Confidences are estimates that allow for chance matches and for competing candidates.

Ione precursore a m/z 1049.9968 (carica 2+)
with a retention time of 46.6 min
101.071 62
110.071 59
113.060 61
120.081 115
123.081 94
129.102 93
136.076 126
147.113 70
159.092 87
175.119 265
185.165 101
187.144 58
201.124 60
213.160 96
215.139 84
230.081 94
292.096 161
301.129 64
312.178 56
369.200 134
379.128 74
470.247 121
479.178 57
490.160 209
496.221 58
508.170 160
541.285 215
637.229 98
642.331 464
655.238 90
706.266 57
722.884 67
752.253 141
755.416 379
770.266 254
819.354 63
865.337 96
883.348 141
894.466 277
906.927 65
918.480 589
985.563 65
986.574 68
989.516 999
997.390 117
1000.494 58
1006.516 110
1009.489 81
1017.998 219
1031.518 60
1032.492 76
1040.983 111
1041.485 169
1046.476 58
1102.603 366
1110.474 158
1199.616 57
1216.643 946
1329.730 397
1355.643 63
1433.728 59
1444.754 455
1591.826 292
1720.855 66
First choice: SGM[Oxidation]SEFDINIAYLTATGHR (prob. 65%); else SGM[Oxidation]SEFDINLAYLTATGHR (prob. 30%)
These differ only by I and L, which have the same mass.
Precursor neutral mass: 2097.979 Da
Ion assignments (first sequence): 110.071 = immonium H; 120.081 = immonium F; 136.076 = immonium Y; 175.119 = y1; 187.144 = int LT-CO; 215.139 = int LT; 292.096 = b3; 312.178 = y2; 369.200 = y3; 379.128 = b4; 470.247 = y4; 479.178 = int SEFD; 490.160 = b5-H2O; 508.170 = b5; 541.285 = y5; 637.229 = b6-H2O; 642.331 = y6; 655.238 = b6; 706.266 = b7-CH4SO; 722.884 = y13^2; 752.253 = b7-H2O; 755.416 = y7; 770.266 = b7; 819.354 = b8-CH4SO; 865.337 = b8-H2O; 883.348 = b8; 918.480 = y8; 989.516 = y9; 997.390 = b9; 1017.998 = p-CH4SO^2; 1040.983 = p-H2O^2; 1041.485 = p-NH3^2; 1046.476 = b10-CH4SO; 1102.603 = y10; 1110.474 = b10; 1199.616 = y11-NH3; 1216.643 = y11; 1329.730 = y12; 1444.754 = y13; 1591.826 = y14; 1720.855 = y15

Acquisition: enzyme=trypsin. Acquired on Orbitrap Exploris 480 with HCD.